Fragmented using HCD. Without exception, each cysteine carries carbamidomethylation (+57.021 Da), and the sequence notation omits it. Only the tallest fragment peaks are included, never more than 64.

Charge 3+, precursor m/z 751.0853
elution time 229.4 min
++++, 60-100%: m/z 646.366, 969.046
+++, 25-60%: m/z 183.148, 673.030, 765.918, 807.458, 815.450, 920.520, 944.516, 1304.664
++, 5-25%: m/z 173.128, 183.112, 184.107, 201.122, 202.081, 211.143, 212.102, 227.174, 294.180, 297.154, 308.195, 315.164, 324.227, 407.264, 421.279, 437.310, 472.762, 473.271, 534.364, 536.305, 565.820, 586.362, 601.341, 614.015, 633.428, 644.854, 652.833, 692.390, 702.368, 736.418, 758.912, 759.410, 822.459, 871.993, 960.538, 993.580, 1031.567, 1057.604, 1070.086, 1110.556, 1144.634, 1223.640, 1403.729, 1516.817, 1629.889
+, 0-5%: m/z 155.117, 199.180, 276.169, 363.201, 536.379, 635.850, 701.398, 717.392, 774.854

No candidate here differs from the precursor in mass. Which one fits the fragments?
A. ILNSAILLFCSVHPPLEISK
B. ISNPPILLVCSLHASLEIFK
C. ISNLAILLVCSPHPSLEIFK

B fits best. Matched b and y ion counts: 2 for A, 22 for B and 7 for C.

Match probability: 99%
Ions assigned:
mz,ion
294.18,y2+
407.26,y3+
536.31,y4+
736.42,y6+
807.46,y7+
944.52,y8+
472.76,y8++
1057.60,y9+
1144.63,y10+
1304.66,y11+
652.83,y11++
1403.73,y12+
702.37,y12++
1516.82,y13+
758.91,y13++
1629.89,y14+
815.45,y14++
871.99,y15++
920.52,y16++
969.05,y17++
646.37,y17+++
201.12,b2+
315.16,b3+
276.17,y2-H2O+
960.54,y17-NH3++
183.11,b2-H2O+
297.15,b3-H2O+
173.13,a2+
183.15,PI-CO internal
184.11,NP-CO internal
199.18,IL-CO internal
202.08,SN internal
211.14,PI internal
212.10,NP internal
227.17,IL internal
308.20,PPI internal
324.23,PIL internal
421.28,PPIL internal
437.31,PILL internal
534.36,PPILL internal
536.38,PILLV internal
633.43,PPILLV internal
759.41,y13++ isotope